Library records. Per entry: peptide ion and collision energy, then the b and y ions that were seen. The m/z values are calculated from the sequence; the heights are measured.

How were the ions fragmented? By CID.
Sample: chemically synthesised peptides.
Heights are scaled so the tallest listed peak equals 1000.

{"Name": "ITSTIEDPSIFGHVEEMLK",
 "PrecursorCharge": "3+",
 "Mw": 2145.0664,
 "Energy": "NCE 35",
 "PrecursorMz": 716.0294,
 "moz": [215.139,260.197,302.171,325.165,391.237,403.219,443.229,516.303,520.280,545.273,601.816,645.332,645.345,649.323,693.858,748.391,749.383,751.371,760.372,815.893,857.425,872.435,878.425,885.450,922.959,942.471,943.946,944.457,966.475,1000.488,1016.998,1057.541,1089.540,1202.624,1204.610,1261.631,1386.709,1501.736],
 "int": [28,2,3,2,10,20,5,45,7,17,18,33,33,16,210,10,5,117,14,631,6,244,2,8,183,25,25,17,1000,11,157,5,16,2,3,1,9,1],
 "annotation": ["b_2","y_2","b_3","y_5++","y_3","b_4","y_7++","b_5","y_4","y_9++","y_10++","y_11++","b_6","y_5","y_12++","y_6","b_14++","y_13++","b_7","y_14++","b_8","y_15++","b_16++","y_7","y_16++","y_8","b_17++","b_9","y_17++","b_18++","y_18++","b_10","y_9","y_10","b_11","b_12","y_12","y_13"]}

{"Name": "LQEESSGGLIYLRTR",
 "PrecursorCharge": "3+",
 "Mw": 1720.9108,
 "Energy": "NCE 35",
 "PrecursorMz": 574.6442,
 "moz": [175.119,242.150,273.180,276.167,371.193,411.253,432.268,467.795,496.306,500.235,524.817,545.352,568.333,587.267,611.849,674.299,676.370,708.415,731.321,740.891,774.407,788.342,804.921,901.426,934.583,991.605,1014.510],
 "int": [1,74,1,1,17,2,2,7,9,17,21,6,79,6,83,2,122,3,7,1000,6,11,17,1,1,1,1],
 "annotation": ["y_1","b_2","y_4++","y_2","b_3","y_6++","y_3","y_7++","y_8++","b_4","y_9++","y_4","y_10++","b_5","y_11++","b_6","y_12++","y_5","b_7","y_13++","b_14++","b_8","y_14++","b_9","y_7","y_8","b_10"]}

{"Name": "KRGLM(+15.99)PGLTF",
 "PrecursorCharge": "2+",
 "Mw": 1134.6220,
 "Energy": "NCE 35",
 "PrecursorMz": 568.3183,
 "moz": [166.086,267.134,285.203,301.676,342.225,350.202,378.713,380.218,435.255,437.239,455.309,485.779,504.271,534.292,602.344,681.328,699.397,756.419,794.412,851.433,869.503,970.550,1007.534],
 "int": [29,241,40,4,8,4,42,18,469,20,91,1000,19,562,592,32,19,55,3,19,364,30,45],
 "annotation": ["y_1","y_2","b_2","b_5++","b_3","b_6++","b_7++","y_3","b_8++","y_4","b_4","b_9++","y_9++","y_5","b_5","y_6","b_6","b_7","y_7","y_8","b_8","b_9","y_9"]}

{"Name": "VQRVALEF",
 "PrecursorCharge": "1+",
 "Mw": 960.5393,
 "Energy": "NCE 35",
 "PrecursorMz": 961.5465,
 "moz": [295.129,384.235,408.213,479.250,483.304,554.341,578.318,667.425,734.420,796.468,862.478],
 "int": [3,152,6,7,68,89,7,213,138,1000,23],
 "annotation": ["y_2","b_3","y_3","y_4","b_4","b_5","y_5","b_6","y_6","b_7","y_7"]}

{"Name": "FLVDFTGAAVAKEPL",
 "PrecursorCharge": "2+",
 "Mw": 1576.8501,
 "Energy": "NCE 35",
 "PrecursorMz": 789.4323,
 "moz": [229.155,261.160,358.197,360.228,364.221,428.250,475.255,486.292,552.308,557.329,609.822,610.837,622.324,656.398,659.356,675.359,715.898,723.371,723.885,727.435,780.393,798.472,851.430,855.493,922.467,956.541,1021.535,1092.572,1103.609,1218.636,1220.667,1317.705,1349.710,1430.789,1446.763],
 "int": [177,29,62,18,3,23,28,160,5,225,6,16,26,102,56,102,23,127,127,82,40,13,53,92,114,79,200,181,41,74,155,34,1000,1,1],
 "annotation": ["y_2","b_2","y_3","b_3","y_7++","y_9++","b_4","y_4","y_11++","y_5","y_12++","b_12++","b_5","y_6","y_13++","b_13++","y_14++","b_6","b_14++","y_7","b_7","y_8","b_8","y_9","b_9","y_10","b_10","b_11","y_11","y_12","b_12","y_13","b_13","y_14","b_14"]}

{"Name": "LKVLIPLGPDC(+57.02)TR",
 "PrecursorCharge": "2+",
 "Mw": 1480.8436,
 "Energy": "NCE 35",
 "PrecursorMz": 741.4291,
 "moz": [242.186,276.167,341.255,353.153,389.283,409.695,436.197,454.339,458.221,466.321,514.763,551.224,567.423,571.305,603.849,620.840,648.277,654.373,664.476,684.887,705.298,777.560,818.383,834.581,915.435,931.634,1028.519,1046.661,1141.603,1206.692,1240.672,1307.739],
 "int": [18,4,28,1,1,6,31,99,9,1,4,9,328,1,3,6,40,3,9,12,55,30,16,133,1000,3,100,47,70,9,65,3],
 "annotation": ["b_2","y_2","b_3","y_6++","b_7++","y_7++","y_3","b_4","y_8++","b_9++","y_9++","y_4","b_5","y_10++","b_11++","y_11++","y_5","b_12++","b_6","y_12++","y_6","b_7","y_7","b_8","y_8","b_9","y_9","b_10","y_10","b_11","y_11","b_12"]}

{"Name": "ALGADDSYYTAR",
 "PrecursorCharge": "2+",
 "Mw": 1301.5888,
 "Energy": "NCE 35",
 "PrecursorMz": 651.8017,
 "moz": [185.128,242.150,246.156,313.187,347.204,380.685,428.214,438.198,495.712,510.267,531.230,543.241,559.741,616.283,630.273,673.330,760.362,793.336,875.389,956.400,990.416,1057.447,1061.453,1118.475,1128.484,1231.559],
 "int": [18,87,52,83,203,2,111,2,26,385,10,87,333,190,63,263,320,94,377,84,714,41,145,1000,25,3],
 "annotation": ["b_2","b_3","y_2","b_4","y_3","y_6++","b_5","y_7++","y_8++","y_4","y_9++","b_6","y_10++","y_11++","b_7","y_5","y_6","b_8","y_7","b_9","y_8","b_10","y_9","y_10","b_11","y_11"]}

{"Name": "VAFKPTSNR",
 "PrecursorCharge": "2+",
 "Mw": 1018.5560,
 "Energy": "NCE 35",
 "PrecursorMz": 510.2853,
 "moz": [171.113,175.119,239.124,272.168,287.651,289.162,318.181,322.692,351.698,366.208,376.194,425.233,446.276,460.751,477.242,543.329,574.294,644.377,702.389,731.409,845.452,849.458,920.495],
 "int": [20,16,1,5,9,8,42,1,69,1,10,133,24,130,22,6,1000,2,77,2,11,49,4],
 "annotation": ["b_2","y_1","y_4++","b_5++","y_5++","y_2","b_3","b_6++","y_6++","b_7++","y_3","y_7++","b_4","y_8++","y_4","b_5","y_5","b_6","y_6","b_7","b_8","y_7","y_8"]}

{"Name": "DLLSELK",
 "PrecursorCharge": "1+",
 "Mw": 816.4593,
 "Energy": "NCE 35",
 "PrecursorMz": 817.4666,
 "moz": [229.118,260.197,342.202,389.239,429.234,476.271,558.277,589.356,671.361,702.440],
 "int": [20,138,226,78,83,427,440,341,321,1000],
 "annotation": ["b_2","y_2","b_3","y_3","b_4","y_4","b_5","y_5","b_6","y_6"]}